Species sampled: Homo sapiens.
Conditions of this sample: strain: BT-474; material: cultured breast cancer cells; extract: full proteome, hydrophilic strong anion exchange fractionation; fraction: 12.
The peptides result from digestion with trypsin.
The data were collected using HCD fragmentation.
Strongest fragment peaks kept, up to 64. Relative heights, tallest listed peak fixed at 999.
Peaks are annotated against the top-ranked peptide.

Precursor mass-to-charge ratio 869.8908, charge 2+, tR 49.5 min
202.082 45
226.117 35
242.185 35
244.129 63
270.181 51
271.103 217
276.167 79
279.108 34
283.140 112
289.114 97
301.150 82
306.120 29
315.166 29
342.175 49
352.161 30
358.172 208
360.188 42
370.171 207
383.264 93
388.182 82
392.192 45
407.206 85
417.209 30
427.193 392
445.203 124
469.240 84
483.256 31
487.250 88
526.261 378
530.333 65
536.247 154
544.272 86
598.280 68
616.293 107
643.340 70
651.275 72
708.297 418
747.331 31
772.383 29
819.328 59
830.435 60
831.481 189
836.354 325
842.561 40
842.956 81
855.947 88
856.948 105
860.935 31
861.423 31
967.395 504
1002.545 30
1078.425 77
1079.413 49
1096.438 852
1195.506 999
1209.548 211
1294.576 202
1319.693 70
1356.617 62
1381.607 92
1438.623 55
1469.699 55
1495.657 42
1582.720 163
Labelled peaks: 276.17 = y2 +TR, 407.21 = y3 +M, 536.25 = y4 +E, 651.28 = y5 +D, 708.30 = y6 +G, 836.35 = y7 +Q, 967.40 = y8 +M, 1096.44 = y9 +E, 1195.51 = y10 +V, 1294.58 = y11 +V, 1381.61 = y12 +S, 1438.62 = y13 +G, 1495.66 = y14 +G, 244.13 = b2 +[Carbamyl]-IS, 301.15 = b3 +G, 358.17 = b4 +G, 445.20 = b5 +S, 544.27 = b6 +V, 643.34 = b7 +V, 772.38 = b8 +E, 819.33 = y7-NH3, 1078.43 = y9-H2O, 1079.41 = y9-NH3, 226.12 = b2-H2O, 283.14 = b3-H2O, 427.19 = b5-H2O, 526.26 = b6-H2O, 417.21 = a5, 202.08 = internal SGG, 289.11 = internal SGGS
First choice: [Carbamyl]-ISGGSVVEMQGDEMTR
Confidence in the match: secure
Formula: C68H115N21O28S2 | Theoretical neutral mass: 1737.7662 Da | Mass error: +0.5 ppm | Protein: Isocitrate dehydrogenase [NADP] cytoplasmic (IDH1, O75874) | Location: 5-20 | Organism: Homo sapiens